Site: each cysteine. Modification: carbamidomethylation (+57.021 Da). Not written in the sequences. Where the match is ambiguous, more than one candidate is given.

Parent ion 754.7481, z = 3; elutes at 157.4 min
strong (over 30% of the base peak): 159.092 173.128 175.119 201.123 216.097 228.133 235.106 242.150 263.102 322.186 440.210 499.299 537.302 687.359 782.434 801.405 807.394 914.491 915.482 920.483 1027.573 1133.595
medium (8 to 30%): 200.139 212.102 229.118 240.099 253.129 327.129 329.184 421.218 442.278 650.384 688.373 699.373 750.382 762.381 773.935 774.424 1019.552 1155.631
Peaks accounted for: [(175.12, "y1"), (442.28, "y4"), (499.30, "y5"), (687.36, "y7"), (801.41, "y8"), (914.49, "y9"), (1027.57, "y10"), (1155.63, "y11"), (782.43, "y15(2+)"), (699.37, "b6"), (240.10, "b2-H2O"), (327.13, "b3-H2O"), (440.21, "b4-H2O"), (329.18, "QSL internal"), (537.30, "PPTLQ internal"), (650.38, "PPTLQL internal")]
Best hit: EQSLLQPPTLQLLNGMGPLGR
Certainty: strong, 90%
Formula: C99H168N28O30S; Mass error: +1.0 ppm; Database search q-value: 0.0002; Species: Mus musculus; Observed mass: 2261.222 Da

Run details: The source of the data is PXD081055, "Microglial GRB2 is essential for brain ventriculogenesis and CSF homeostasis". The sample comes from Mus musculus. Conditions of this sample: material: whole brain; genotype: microglia-specific Grb2 knockout (Cx3cr1-Cre Grb2 fl/fl); health: hydrocephalus. Digestion was done with trypsin. Acquired on Q Exactive Plus with HCD.